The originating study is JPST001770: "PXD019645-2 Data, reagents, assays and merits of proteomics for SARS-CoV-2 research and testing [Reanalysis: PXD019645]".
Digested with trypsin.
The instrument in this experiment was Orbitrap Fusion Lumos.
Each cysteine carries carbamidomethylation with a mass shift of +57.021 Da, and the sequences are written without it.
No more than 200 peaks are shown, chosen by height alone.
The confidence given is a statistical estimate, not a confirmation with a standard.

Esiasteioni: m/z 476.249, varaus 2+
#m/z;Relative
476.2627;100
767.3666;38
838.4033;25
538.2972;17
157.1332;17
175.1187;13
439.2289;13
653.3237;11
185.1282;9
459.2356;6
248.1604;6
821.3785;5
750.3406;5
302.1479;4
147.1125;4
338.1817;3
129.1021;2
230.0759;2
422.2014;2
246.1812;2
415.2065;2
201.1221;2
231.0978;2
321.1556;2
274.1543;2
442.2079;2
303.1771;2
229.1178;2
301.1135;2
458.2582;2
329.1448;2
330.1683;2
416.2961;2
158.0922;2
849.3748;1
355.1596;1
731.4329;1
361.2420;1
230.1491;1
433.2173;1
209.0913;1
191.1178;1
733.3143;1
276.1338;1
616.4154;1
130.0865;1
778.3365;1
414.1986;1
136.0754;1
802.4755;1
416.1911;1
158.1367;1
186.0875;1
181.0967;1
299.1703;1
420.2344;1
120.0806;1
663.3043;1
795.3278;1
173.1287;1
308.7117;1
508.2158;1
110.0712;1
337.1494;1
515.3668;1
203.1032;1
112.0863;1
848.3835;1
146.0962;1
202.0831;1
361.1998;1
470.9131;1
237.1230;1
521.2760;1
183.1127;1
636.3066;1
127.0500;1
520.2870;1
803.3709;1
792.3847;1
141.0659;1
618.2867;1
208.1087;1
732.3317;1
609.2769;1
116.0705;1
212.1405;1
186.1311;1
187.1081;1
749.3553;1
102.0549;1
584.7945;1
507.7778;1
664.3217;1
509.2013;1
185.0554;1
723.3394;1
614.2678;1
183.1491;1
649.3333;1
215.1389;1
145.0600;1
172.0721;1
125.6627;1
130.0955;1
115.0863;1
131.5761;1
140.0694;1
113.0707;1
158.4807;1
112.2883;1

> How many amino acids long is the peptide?
8 residues.

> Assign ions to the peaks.
175.1187 -> y1, 338.1817 -> y2, 439.2289 -> y3, 538.2972 -> y4, 653.3237 -> y5, 767.3666 -> y6, 838.4033 -> y7, 185.1282 -> b2, 299.1703 -> b3, 414.1986 -> b4, 158.0922 -> y1-NH3, 321.1556 -> y2-NH3, 422.2014 -> y3-NH3, 520.2870 -> y4-H2O, 521.2760 -> y4-NH3, 749.3553 -> y6-H2O, 750.3406 -> y6-NH3, 821.3785 -> y7-NH3, 157.1332 -> a2, 173.1287 -> internal VT-CO, 183.1127 -> internal VT-H2O, 186.0875 -> internal AN, 201.1221 -> internal VT, 202.0831 -> internal ND-CO, 230.0759 -> internal ND, 301.1135 -> internal AND, 329.1448 -> internal NDV, 112.0863 -> immonium R-NH3, 136.0754 -> immonium Y, 158.1367 -> a2 M+1, 186.1311 -> b2 M+1

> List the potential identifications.
LANDVTYR
Estimated probability: 0.99

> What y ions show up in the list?
y1, y2, y3, y4, y5, y6 and y7.

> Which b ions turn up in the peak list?
b2, b3 and b4.

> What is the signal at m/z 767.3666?
You are looking at y6 at m/z 767.3666, which corresponds to the last 6 residues (NDVTYR), charge 1+.

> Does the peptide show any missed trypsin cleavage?
No missed sites.